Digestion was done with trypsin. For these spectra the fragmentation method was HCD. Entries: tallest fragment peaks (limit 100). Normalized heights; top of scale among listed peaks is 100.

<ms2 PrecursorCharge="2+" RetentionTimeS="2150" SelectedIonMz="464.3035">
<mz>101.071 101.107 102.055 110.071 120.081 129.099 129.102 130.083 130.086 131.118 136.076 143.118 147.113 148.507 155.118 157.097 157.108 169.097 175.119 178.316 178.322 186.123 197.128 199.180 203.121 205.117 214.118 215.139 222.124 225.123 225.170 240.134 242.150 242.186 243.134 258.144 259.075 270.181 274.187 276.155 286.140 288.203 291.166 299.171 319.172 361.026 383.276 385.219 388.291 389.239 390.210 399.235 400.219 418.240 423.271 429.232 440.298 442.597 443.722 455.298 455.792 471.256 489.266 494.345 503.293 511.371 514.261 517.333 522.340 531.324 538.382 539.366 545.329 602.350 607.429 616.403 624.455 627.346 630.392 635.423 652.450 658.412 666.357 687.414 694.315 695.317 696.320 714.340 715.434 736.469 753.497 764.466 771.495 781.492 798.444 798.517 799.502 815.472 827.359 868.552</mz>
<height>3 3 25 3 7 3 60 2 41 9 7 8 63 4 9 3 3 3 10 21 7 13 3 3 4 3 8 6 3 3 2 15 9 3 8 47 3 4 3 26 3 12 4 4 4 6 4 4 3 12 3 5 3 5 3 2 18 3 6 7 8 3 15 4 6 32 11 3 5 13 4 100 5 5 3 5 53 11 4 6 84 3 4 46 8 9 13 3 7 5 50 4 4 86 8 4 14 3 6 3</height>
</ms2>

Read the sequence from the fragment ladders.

The precursor sits at m/z 464.3035 with charge 2+, so the neutral mass is 926.592 Da.

y series (read from the C-terminus; start 19.018, water plus a proton):
y1 147.113: +128.095 = K
y2 276.155: +129.042 = E
y3 389.239: +113.084 = L/I
y ion 545.329: +156.090 = perhaps R, or G + V (order unknown)
y ion 658.412: +113.083 = L/I
y ion 771.495: +113.083 = L/I
The gap from the last y ion to the whole peptide (MH+) is 156.10, which corresponds to R

Start at 1.007 (a proton) and follow the b series from the N-terminus:
b ion 383.276: +382.269 = a gap, not read here
b ion 440.298: +57.022 = G
b ion 539.366: +99.068 = V
b ion 652.450: +113.084 = L/I
b ion 781.492: +129.042 = E
Final b -> MH+ less water: 128.10 = K

With a calculated mass of 926.591 Da, RLLGVLEK is the matched peptide. Caveat: nothing in these steps tells L from I.

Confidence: 99%
Fragment ions: 101.107 immonium K, 102.055 immonium E, 129.102 y1-H2O+, 130.086 y1-NH3+, 147.113 y1+, 157.097 int(GV), 215.139 int(LE-CO), 225.123 int(LE-H2O), 243.134 int(LE), 258.144 y2-H2O+, 270.181 int(LGV), 276.155 y2+, 383.276 b3+, 389.239 y3+, 423.271 b4-NH3+, 440.298 b4+, 455.298 parent-H2O++, 455.792 parent-NH3++, 511.371 a5+, 522.340 b5-NH3+, 539.366 b5+, 545.329 y5+, 624.455 a6+, 635.423 b6-NH3+, 652.450 b6+, 658.412 y6+, 753.497 a7+, 764.466 b7-NH3+, 771.495 y7+, 781.492 b7+